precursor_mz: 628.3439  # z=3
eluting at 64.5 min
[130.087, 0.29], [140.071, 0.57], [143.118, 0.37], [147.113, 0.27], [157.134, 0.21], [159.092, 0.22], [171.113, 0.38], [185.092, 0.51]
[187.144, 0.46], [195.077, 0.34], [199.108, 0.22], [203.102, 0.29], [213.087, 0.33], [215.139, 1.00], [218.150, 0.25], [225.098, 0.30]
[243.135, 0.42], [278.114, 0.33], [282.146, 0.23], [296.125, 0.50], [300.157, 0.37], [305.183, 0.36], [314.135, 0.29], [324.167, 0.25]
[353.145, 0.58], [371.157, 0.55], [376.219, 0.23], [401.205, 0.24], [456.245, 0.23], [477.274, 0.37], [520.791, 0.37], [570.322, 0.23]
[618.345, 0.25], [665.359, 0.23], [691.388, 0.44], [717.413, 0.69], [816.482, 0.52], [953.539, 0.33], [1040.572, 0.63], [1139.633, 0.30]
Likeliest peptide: ETTGIEIVSHVVELASAK
Estimated confidence: almost certain
Other possibilities: none
Chemical formula: C82H139N21O29 | Mass error: +2.7 ppm | Bond coverage: 11 of 17 | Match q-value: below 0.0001 | Neutral mass: 1882.010 Da | Residues whose order the peaks leave open: E1-I5, E6-I7, E13-L14
Fragment annotation:
- y(1)-NH3, 130.087
- int. GI-CO, 143.118
- y(1), 147.113
- int. GI, 171.113
- a(2), 203.102
- b(2)-H2O, 213.087
- int. IE-CO, 215.139
- y(2), 218.150
- int. SH, 225.098
- int. IE, 243.135
- int. GIE-H2O, 282.146
- int. GIE, 300.157
- y(3), 305.183
- b(3)-H2O, 314.135
- int. VSH, 324.167
- b(4)-H2O, 371.157
- y(4), 376.219
- int. TGIE, 401.205
- y(9)(2+), 477.274
- y(10)(2+), 520.791
- y(11)(2+), 570.322
- y(6), 618.345
- y(13)(2+), 691.388
- y(7), 717.413
- y(8), 816.482
- y(9), 953.539
- y(10), 1040.572
- y(11), 1139.633

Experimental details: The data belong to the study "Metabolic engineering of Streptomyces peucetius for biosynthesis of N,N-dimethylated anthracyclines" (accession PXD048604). The analysed material came from Streptomyces peucetius subsp. caesius. Enzymatic digestion was performed using trypsin. Note that the data were acquired on Q Exactive HF with HCD fragmentation.